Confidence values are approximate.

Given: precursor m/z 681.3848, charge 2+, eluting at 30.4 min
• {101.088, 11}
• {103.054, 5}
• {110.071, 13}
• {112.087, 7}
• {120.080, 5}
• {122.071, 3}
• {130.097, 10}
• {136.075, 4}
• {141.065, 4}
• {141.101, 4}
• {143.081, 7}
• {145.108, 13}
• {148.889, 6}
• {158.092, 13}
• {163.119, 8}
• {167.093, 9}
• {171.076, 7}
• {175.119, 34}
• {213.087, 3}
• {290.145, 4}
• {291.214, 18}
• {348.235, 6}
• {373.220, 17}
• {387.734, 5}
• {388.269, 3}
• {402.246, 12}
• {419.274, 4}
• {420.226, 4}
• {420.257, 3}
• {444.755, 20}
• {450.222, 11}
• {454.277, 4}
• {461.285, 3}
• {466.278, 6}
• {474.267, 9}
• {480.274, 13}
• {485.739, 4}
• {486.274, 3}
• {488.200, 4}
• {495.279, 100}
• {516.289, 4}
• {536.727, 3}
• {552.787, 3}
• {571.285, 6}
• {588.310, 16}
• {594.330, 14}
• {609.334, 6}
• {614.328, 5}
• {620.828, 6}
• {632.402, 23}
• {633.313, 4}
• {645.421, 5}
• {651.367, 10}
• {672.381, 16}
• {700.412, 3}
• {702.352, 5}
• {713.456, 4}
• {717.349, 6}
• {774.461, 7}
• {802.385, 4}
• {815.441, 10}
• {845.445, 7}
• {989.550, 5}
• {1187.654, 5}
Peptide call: (+144.10)-LDK(+144.10)ENAIDR
Certainty: 0.50
Other candidates: (+144.10)-LDK(+144.10)ENALDR, probability 0.50
Matched peaks, assuming the first:
• {101.088, 11} <unknown>
• {103.054, 5} <unknown>
• {110.071, 13} <unknown>
• {112.087, 7} <R-NH3 immonium>
• {120.080, 5} <unknown>
• {122.071, 3} <unknown>
• {130.097, 10} <unknown>
• {136.075, 4} <unknown>
• {141.065, 4} <unknown>
• {141.101, 4} <unknown>
• {143.081, 7} <unknown>
• {145.108, 13} <cleaved tag>
• {148.889, 6} <unknown>
• {158.092, 13} <y1-NH3>
• {163.119, 8} <unknown>
• {167.093, 9} <unknown>
• {171.076, 7} <unknown>
• {175.119, 34} <y1>
• {213.087, 3} <unknown>
• {290.145, 4} <y2>
• {291.214, 18} <unknown>
• {348.235, 6} <unknown>
• {373.220, 17} <b2>
• {387.734, 5} <b4++>
• {388.269, 3} <unknown>
• {402.246, 12} <int. K(+144.10)E>
• {419.274, 4} <unknown>
• {420.226, 4} <unknown>
• {420.257, 3} <unknown>
• {444.755, 20} <b5++>
• {450.222, 11} <unknown>
• {454.277, 4} <unknown>
• {461.285, 3} <unknown>
• {466.278, 6} <unknown>
• {474.267, 9} <y4>
• {480.274, 13} <b6++>
• {485.739, 4} <unknown>
• {486.274, 3} <y7-H2O++>
• {488.200, 4} <unknown>
• {495.279, 100} <y7++>
• {516.289, 4} <int. K(+144.10)EN>
• {536.727, 3} <unknown>
• {552.787, 3} <y8++>
• {571.285, 6} <y5-NH3>
• {588.310, 16} <y5>
• {594.330, 14} <b8++>
• {609.334, 6} <unknown>
• {614.328, 5} <unknown>
• {620.828, 6} <unknown>
• {632.402, 23} <unknown>
• {633.313, 4} <unknown>
• {645.421, 5} <b3>
• {651.367, 10} <unknown>
• {672.381, 16} <prec-H2O++>
• {700.412, 3} <unknown>
• {702.352, 5} <unknown>
• {713.456, 4} <unknown>
• {717.349, 6} <y6>
• {774.461, 7} <b4>
• {802.385, 4} <unknown>
• {815.441, 10} <unknown>
• {845.445, 7} <unknown>
• {989.550, 5} <y7>
• {1187.654, 5} <b8>

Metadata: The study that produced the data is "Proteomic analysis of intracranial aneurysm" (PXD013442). Source organism: Homo sapiens. Conditions of this sample: material: brain vessel tissue; groups in itraq mix: control and three intracranial aneurysm subgroups (pooled). Digest: trypsin. The instrument was LTQ Orbitrap, and the fragmentation method was HCD.